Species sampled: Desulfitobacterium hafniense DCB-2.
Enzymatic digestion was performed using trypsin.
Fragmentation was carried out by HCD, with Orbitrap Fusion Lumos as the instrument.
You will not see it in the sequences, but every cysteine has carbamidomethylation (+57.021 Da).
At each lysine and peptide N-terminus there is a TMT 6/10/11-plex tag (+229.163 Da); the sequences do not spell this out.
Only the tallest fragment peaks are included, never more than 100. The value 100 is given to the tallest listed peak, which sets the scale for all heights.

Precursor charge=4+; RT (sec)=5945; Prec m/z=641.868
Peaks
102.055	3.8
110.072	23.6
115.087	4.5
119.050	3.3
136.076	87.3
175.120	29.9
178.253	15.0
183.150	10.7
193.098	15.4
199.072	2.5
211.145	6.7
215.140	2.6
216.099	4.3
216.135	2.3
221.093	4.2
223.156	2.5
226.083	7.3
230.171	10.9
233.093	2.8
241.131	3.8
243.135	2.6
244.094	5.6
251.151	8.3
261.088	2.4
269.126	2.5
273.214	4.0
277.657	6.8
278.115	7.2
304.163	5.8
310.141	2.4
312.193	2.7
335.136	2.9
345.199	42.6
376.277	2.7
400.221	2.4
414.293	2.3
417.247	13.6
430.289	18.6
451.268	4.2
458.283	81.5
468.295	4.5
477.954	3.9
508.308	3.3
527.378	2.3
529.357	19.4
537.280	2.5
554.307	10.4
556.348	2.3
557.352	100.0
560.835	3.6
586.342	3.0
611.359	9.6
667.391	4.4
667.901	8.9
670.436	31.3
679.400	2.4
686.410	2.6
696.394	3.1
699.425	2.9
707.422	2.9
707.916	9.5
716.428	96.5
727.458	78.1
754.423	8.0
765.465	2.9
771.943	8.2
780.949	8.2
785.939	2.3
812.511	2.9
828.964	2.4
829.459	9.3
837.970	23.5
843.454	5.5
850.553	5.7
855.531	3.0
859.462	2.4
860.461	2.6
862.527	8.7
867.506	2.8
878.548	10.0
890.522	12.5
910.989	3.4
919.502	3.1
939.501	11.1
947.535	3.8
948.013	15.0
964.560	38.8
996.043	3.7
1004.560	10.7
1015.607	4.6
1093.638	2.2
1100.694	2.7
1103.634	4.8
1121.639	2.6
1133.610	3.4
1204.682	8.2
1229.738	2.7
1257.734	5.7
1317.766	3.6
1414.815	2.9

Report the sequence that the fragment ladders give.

The precursor m/z of 641.868 at charge 4+ translates to a neutral mass of 2563.443 Da.

y ions: C-terminus first, starting mass water plus a proton (19.018):
y1 175.120: +156.102 = R
y2 304.163: +129.043 = E
y3 417.247: +113.084 = L/I
y4 554.307: +137.060 = H
y5 667.391: +113.084 = L/I
y6 754.423: +87.032 = S
y7 867.506: +113.083 = L/I
y8 964.560: +97.054 = P
From the end of the y ladder to the whole peptide (MH+): 1599.89 = a gap of unknown composition

b series (read from the N-terminus; start 1.007, a proton):
b1 345.199: +344.192 = D with the terminal +229.16
b2 458.283: +113.084 = L/I
b3 557.352: +99.069 = V
b4 670.436: +113.084 = L/I
b5 727.458: +57.022 = G
b6 890.522: +163.064 = Y
b7 1004.560: +114.038 = N
b8 1133.610: +129.050 = E

Across the two ladders, b 1133.610 to the complement of y 964.560: 467.29 = a gap of unknown composition

Together the steps give DLVLGYNE<gap 467.29>PLSLHLER, with each open stretch written as its mass. L stands for leucine or isoleucine, which have the same mass.

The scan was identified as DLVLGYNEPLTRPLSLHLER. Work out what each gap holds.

PLTR accounts for the 467.29 gap (calc. 467.286).
Calculated mass 2563.433 Da; observed 2563.443 Da.

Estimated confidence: 0.99
Labelled peaks:
102.055: imm. E
110.072: imm. H
136.076: imm. Y
175.120: y1
183.150: int(PL-28)
193.098: int(GY-28)
211.145: int(PL)
215.140: int(LT)
216.099: int(NE-28)
221.093: int(GY)
223.156: int(LH-28)
226.083: int(NE-18)
230.171: whole tag
243.135: int(LE)
244.094: int(NE)
251.151: int(LH)
277.657: y4^2+
278.115: int(YN)
304.163: y2
312.193: int(PLT)
335.136: int(GYN)
345.199: b1
400.221: y3-17
417.247: y3
430.289: a2
451.268: int(LSLH)
458.283: b2
468.295: int(PLTR)
477.954: y12^3+
529.357: a3
537.280: y4-17
554.307: y4
557.352: b3
560.835: y9^2+
611.359: y10^2+
667.391: y5
667.901: y11^2+
670.436: b4
707.422: y12-18^2+
707.916: y12-17^2+
716.428: y12^2+
727.458: b5
754.423: y6
771.943: y13-18^2+
780.949: y13^2+
828.964: y14-18^2+
829.459: y14-17^2+
837.970: y14^2+
862.527: a6
867.506: y7
890.522: b6
910.989: y15-17^2+
919.502: y15^2+
939.501: y16-17^2+
947.535: y8-17
948.013: y16^2+
964.560: y8
996.043: y17-17^2+
1004.560: b7
1103.634: y9-17
1133.610: b8
1204.682: y10-17
1317.766: y11-17
1414.815: y12-17